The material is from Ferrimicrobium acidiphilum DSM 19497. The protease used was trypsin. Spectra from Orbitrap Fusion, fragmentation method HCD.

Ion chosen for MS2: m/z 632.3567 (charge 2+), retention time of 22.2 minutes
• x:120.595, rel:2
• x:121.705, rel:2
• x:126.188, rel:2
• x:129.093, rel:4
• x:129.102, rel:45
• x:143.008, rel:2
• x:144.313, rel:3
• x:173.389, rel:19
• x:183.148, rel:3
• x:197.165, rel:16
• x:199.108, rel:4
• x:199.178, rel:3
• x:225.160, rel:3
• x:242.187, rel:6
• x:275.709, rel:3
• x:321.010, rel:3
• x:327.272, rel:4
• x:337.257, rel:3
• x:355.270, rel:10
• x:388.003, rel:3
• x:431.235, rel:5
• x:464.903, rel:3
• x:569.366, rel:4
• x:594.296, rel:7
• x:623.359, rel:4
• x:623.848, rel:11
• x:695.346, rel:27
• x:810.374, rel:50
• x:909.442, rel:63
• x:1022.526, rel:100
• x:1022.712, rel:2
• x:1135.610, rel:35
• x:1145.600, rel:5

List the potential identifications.
KIIVDTYGGAAR
Chance of being right: 0.99

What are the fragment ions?
1022.526 y10, 909.442 y9, 810.374 y8, 1135.610 y11, 695.346 y7, 623.848 precursor-NH3^2, 355.270 b3, 594.296 y6, 242.187 b2, 431.235 y5, 327.272 a3, 569.366 b5, 337.257 b3-H2O, 225.160 b2-NH3

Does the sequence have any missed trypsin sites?
Uncut after K1; total 1.

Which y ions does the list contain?
y5, y6, y7, y8, y9, y10 and y11.

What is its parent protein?
S-adenosylmethionine synthase (metK, A0A0D8FST6), residues 256 to 267.